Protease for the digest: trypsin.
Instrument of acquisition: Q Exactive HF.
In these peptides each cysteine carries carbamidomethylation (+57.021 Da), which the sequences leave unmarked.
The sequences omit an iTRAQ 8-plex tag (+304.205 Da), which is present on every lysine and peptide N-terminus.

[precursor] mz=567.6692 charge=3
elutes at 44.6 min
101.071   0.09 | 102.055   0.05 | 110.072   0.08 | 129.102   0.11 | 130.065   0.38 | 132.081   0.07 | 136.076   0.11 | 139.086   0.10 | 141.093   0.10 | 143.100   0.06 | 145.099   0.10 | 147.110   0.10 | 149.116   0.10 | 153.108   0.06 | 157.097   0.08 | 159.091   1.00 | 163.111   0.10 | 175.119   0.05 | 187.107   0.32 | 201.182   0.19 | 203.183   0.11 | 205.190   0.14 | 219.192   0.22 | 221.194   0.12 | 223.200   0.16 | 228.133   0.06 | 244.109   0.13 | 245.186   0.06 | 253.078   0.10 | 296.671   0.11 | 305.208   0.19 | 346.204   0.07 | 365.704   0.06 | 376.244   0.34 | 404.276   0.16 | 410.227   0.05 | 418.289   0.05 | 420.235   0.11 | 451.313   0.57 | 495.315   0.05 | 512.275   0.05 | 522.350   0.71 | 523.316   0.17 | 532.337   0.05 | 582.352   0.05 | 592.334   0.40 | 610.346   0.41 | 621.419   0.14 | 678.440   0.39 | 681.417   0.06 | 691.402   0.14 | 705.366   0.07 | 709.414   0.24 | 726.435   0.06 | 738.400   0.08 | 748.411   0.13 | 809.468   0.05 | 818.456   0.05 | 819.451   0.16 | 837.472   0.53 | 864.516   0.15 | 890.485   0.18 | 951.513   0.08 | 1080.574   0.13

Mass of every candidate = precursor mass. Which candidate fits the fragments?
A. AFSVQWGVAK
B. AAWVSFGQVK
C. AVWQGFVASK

Which one? A, AFSVQWGVAK. Match counts for b and y ions: 11 for A, 4 for B and 2 for C.

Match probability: 0.99
Assignments: 451.313 y1, 522.350 y2, 621.419 y3, 678.440 y4, 864.516 y5, 376.244 b1, 523.316 b2, 610.346 b3, 709.414 b4, 837.472 b5, 1080.574 b7, 592.334 b3-18, 691.402 b4-18, 819.451 b5-18, 495.315 a2, 582.352 a3, 681.417 a4, 129.102 internal-GV-28, 157.097 internal-GV, 187.107 internal-SV, 228.133 internal-VQ, 244.109 internal-WG, 101.071 imm Q, 159.091 imm W, 305.208 cleaved tag